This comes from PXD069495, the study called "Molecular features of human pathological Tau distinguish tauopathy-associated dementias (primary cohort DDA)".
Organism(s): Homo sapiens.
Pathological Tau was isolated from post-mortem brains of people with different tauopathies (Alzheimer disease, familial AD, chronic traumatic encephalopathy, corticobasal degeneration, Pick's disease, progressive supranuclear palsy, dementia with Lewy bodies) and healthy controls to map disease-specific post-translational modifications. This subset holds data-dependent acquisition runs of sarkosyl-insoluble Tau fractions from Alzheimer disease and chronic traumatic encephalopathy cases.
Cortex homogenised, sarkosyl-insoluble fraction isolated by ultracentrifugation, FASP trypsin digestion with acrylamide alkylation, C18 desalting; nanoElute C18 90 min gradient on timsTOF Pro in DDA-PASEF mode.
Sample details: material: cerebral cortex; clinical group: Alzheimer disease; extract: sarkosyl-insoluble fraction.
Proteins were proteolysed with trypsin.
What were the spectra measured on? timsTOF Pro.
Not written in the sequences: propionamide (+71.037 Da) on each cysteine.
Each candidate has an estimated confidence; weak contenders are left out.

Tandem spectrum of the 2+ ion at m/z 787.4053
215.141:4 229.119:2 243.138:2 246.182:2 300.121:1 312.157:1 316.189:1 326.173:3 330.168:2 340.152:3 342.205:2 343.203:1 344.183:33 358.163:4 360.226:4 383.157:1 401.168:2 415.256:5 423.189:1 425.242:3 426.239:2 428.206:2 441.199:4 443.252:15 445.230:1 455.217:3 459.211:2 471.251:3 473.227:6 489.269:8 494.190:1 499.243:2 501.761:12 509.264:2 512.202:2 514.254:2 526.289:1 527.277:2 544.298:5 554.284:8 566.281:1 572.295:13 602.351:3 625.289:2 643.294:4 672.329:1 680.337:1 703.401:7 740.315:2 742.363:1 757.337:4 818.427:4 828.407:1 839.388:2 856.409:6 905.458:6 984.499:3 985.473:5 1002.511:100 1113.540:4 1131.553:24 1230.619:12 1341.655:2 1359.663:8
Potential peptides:
  TLEVEPSDTIENVK, probability 0.99
Molecular formula: C67H112N16O27 | Calculated monoisotopic mass: 1572.7883 Da | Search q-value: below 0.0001 | Order not fixed by the main ion series: T1-L2, V13-K14
Fragment annotation: y9 at 1002.511, b3 at 344.183, y10 at 1131.553, b4 at 443.252, b5 at 572.295, y11 at 1230.619, y9²⁺ at 501.761, b5-H2O at 554.284, y12 at 1359.663, y4 at 489.269, y6 at 703.401, y8 at 905.458, a5 at 544.298, y9-NH3 at 985.473, a4 at 415.256, y10-H2O at 1113.540, y7 at 818.427, int(EVE) at 358.163, y3 at 360.226, b2 at 215.141, int(PSDTIE) at 643.294, y5 at 602.351, y9-H2O at 984.499, b3-H2O at 326.173, b4-H2O at 425.242, int(EVE-H2O) at 340.152, y4-H2O at 471.251, int(EVEP) at 455.217, int(PSDTI) at 514.254, int(DTI) at 330.168, y12-H2O at 1341.655, int(EV) at 229.119, int(LEV) at 342.205, int(PSDT) at 401.168, int(DTIE) at 459.211, y2 at 246.182, y12²⁺ at 680.337, a3 at 316.189, int(PSD) at 300.121, int(DTI-H2O) at 312.157, y3-NH3 at 343.203, y10²⁺ at 566.281